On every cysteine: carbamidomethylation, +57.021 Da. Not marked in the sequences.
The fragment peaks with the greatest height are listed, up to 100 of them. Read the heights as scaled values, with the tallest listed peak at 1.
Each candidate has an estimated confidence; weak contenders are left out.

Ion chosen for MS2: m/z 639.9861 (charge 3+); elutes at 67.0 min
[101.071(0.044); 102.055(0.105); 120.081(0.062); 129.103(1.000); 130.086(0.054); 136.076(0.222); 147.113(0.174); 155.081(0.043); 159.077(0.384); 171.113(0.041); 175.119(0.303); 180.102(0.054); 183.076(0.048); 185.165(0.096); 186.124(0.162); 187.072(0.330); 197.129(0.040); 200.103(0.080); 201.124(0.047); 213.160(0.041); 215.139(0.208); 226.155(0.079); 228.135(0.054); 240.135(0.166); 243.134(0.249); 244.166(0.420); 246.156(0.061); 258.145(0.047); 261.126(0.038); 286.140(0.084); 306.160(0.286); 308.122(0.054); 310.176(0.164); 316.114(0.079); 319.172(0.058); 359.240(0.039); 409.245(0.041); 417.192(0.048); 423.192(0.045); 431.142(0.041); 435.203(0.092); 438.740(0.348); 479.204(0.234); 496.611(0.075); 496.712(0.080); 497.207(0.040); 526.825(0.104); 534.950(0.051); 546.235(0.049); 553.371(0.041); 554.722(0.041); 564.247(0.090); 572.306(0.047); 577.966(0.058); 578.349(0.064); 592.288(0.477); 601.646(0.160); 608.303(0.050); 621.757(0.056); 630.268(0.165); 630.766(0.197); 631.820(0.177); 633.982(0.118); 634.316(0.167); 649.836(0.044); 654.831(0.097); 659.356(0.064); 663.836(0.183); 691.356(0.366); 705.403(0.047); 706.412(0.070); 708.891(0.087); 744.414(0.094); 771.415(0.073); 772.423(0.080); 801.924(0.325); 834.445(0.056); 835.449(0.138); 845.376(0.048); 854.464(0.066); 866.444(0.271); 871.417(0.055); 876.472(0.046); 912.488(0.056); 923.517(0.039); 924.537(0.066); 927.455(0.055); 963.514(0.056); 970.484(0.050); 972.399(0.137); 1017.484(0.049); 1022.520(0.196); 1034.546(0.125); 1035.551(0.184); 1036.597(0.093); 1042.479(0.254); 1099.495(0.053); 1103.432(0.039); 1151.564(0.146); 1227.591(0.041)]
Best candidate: DAEDAVRGLDGKVICGSR 0.99
Monoisotopic mass: 1916.9374 Da
Error: -0.5 ppm
Organism: Homo sapiens
Order taken from the database: R7-L9, G16-S17
Assigned peaks:
* 102.055 = E immonium
* 159.077 = a2
* 175.119 = y1
* 187.072 = b2
* 286.140 = DAV internal
* 316.114 = b3
* 319.172 = y3
* 431.142 = b4
* 438.740 = y8++
* 479.204 = y4
* 534.950 = y15+++
* 572.306 = y11-H2O++
* 577.966 = y16+++
* 592.288 = y5
* 601.646 = y17+++
* 633.982 = prec-H2O+++
* 634.316 = prec-NH3+++
* 654.831 = b13-H2O++
* 659.356 = y12++
* 663.836 = b13++
* 691.356 = y6
* 708.891 = y13++
* 744.414 = y14++
* 801.924 = y15++
* 866.444 = y16++
* 876.472 = y8
* 927.455 = b9
* 1042.479 = b10
* 1099.495 = b11
* 1227.591 = b12

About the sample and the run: The sample is from Homo sapiens. Sample conditions: strain: K562; material: nuclear fraction; extract: total protein; method: nanoLC-MS/MS Q Exactive Plus, data-dependent. enzyme=trypsin. Fragmented by HCD.